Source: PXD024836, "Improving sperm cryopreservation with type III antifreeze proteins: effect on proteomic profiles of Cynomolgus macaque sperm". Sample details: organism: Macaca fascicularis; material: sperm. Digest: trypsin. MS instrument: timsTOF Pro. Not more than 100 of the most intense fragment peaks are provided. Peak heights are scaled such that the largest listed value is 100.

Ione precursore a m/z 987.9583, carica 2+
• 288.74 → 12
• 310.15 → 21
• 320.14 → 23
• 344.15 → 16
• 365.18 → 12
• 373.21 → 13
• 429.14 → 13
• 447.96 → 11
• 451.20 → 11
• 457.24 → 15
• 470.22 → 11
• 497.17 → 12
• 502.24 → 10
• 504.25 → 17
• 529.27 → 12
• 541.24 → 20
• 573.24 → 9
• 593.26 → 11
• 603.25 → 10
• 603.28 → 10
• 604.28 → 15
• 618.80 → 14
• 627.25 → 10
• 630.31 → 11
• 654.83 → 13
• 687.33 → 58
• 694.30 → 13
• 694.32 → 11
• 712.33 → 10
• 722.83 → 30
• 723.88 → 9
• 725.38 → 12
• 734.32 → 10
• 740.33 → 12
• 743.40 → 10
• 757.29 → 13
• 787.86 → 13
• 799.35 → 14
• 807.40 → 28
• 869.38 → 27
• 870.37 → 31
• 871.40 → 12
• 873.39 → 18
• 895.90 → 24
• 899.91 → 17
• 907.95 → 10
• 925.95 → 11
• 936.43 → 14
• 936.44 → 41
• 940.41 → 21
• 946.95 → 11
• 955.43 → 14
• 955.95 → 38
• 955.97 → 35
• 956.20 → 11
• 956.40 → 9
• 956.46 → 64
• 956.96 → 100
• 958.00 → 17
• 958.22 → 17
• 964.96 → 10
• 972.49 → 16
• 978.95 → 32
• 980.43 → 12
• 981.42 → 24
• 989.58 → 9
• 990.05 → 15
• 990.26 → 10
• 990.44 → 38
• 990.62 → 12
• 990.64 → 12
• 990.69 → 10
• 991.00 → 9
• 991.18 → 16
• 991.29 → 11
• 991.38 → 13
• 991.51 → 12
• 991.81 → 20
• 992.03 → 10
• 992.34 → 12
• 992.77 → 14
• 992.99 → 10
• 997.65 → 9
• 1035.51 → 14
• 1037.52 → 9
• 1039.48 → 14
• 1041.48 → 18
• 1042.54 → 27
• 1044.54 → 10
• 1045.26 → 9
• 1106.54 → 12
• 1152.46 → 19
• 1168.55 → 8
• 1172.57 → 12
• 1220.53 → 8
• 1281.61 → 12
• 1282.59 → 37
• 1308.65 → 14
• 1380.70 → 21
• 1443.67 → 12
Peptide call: IASEMAHEAVELTAAEM(+15.99)R, 99%
Monoisotopic mass: 1973.9187 Da; Share of listed intensity explained: 22%; Backbone bonds with an ion: 12 of 17; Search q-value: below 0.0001; Observed mass: 1973.902 Da
Assignments: y3+ (451.20); y5+ (593.26); b6+ (603.28); y6+ (694.32); b7+ (740.33); y7-CH4SO+ (743.40); y14++ (787.86); y7+ (807.40); b8+ (869.38); y16++ (895.90); y8+ (936.44); b9+ (940.41); prec-CH4SO++ (955.97); prec-H2O++ (978.95); y9+ (1035.51); b10+ (1039.48); y10+ (1106.54); b11+ (1168.55); b12+ (1281.61); y12-CH4SO+ (1308.65); y13+ (1443.67)